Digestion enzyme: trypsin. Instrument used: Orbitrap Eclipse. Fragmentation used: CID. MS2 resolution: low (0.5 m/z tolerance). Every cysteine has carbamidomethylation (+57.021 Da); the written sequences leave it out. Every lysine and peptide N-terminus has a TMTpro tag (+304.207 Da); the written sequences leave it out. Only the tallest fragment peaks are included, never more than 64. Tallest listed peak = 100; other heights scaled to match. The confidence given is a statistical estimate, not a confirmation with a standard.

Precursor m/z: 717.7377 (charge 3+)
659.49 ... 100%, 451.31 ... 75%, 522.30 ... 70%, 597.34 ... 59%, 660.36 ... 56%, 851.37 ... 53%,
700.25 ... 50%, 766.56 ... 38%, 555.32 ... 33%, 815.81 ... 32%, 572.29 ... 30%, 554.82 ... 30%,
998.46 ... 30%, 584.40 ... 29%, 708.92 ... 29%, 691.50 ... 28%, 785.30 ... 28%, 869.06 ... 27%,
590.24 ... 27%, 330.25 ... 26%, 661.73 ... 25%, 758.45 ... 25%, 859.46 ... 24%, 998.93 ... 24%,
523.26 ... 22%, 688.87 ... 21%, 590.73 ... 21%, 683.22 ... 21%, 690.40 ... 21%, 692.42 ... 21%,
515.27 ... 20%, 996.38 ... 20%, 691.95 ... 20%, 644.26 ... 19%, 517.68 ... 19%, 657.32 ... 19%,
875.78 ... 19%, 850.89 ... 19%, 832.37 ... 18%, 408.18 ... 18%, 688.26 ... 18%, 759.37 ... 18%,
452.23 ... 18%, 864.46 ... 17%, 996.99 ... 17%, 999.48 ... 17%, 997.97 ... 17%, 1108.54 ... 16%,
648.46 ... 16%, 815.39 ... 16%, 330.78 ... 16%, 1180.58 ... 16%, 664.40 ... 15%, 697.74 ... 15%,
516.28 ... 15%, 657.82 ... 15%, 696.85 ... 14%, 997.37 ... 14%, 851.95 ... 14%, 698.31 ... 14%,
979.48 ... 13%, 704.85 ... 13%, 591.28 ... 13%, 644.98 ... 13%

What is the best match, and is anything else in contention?
MLDSIDEAITVHAK
Posterior probability: 99%

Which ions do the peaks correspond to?
- 451.31: y1
- 522.30: y2
- 659.49: y3
- 330.25: y3++
- 758.45: y4
- 859.46: y5
- 644.26: y9++
- 664.40: b3
- 864.46: b5
- 979.48: b6
- 1108.54: b7
- 554.82: b7++
- 590.24: b8++
- 815.81: b12++
- 851.37: b13++
- 408.18: a1
- 452.23: y1 isotope
- 523.26: y2 isotope
- 660.36: y3 isotope

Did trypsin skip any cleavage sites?
It has none.

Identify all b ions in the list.
b3, b5, b6, b7, b8, b12 and b13.

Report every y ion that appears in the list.
y1, y2, y3, y4, y5 and y9.